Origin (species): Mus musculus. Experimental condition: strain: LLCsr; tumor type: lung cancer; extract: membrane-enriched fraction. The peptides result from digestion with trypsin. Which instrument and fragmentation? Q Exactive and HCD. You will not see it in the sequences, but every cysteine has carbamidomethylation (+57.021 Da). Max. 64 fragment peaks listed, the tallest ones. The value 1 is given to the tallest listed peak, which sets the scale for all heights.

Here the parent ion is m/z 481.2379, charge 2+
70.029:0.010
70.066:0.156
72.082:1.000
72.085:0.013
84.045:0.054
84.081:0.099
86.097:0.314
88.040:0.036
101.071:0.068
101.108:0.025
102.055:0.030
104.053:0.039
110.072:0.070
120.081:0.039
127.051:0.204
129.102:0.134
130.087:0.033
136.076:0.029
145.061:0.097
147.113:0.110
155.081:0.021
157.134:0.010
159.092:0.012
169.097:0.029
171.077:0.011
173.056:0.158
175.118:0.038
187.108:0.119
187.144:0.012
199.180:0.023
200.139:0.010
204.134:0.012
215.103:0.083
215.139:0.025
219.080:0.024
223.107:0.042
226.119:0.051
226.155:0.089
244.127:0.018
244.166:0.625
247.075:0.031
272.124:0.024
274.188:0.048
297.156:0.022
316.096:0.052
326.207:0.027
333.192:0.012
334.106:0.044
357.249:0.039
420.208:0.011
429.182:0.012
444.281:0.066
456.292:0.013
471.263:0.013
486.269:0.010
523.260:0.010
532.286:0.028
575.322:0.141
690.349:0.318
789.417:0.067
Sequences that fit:
#1 GDVDMSLPK, probability 99%
Calculated mass: 960.4586 Da
Error: +2.7 ppm
Matched intensity: 79%
Backbone bonds with an ion: 7 of 8
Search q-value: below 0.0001
Source protein: AHNAK nucleoprotein (Ahnak, E9Q616)
Matched peaks: y1 (147.113) | y2 (244.166) | y3 (357.249) | y4 (444.281) | y5 (575.322) | y6 (690.349) | y7 (789.417) | b2 (173.056) | b3 (272.124) | y1-18 (129.102) | y1-17 (130.087) | y2-18 (226.155) | a2 (145.061) | a3 (244.127) | int(DV-28) (187.108) | int(DV) (215.103) | int(MS) (219.080) | int(DM) (247.075) | int(DMS-18) (316.096) | int(DMS) (334.106) | imm. P (70.066) | imm. V (72.082) | imm. K-17 (84.081) | imm. L/I (86.097) | imm. D (88.040) | imm. K (101.108) | imm. M (104.053)